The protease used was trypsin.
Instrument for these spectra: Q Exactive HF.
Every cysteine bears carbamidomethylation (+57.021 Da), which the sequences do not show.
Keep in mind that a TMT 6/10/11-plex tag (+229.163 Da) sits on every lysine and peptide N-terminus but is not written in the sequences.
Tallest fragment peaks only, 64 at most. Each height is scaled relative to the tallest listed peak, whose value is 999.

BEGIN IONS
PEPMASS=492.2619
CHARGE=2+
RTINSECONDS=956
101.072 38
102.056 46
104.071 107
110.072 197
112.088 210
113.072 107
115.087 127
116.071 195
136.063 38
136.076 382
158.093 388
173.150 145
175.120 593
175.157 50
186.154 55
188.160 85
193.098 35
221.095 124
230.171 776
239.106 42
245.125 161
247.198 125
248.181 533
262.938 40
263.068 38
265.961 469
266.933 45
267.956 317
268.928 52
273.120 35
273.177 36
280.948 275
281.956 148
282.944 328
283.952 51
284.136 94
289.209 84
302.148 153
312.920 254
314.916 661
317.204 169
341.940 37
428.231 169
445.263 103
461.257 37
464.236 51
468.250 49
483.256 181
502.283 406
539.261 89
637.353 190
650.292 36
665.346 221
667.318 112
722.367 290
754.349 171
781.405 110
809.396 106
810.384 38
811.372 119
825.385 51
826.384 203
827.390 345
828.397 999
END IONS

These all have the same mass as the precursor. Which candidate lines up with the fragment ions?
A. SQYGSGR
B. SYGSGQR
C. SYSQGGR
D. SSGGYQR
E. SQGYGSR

E, peptide SQGYGSR.

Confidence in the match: high
Peak annotations: 230.171 -> cleaved tag, 175.120 -> y1, 502.283 -> b3, 158.093 -> y1-NH3, 136.076 -> imm. Y, 722.367 -> b5, 665.346 -> b4, 112.088 -> imm. R-NH3, 637.353 -> a4, 483.256 -> precursor-H2O 2+, 317.204 -> b1, 428.231 -> b2-NH3, 245.125 -> y2-NH3, 302.148 -> y3-NH3, 667.318 -> y6, 781.405 -> a6, 809.396 -> b6, 445.263 -> b2, 539.261 -> y5, 289.209 -> a1, 101.072 -> imm. Q, 650.292 -> y6-NH3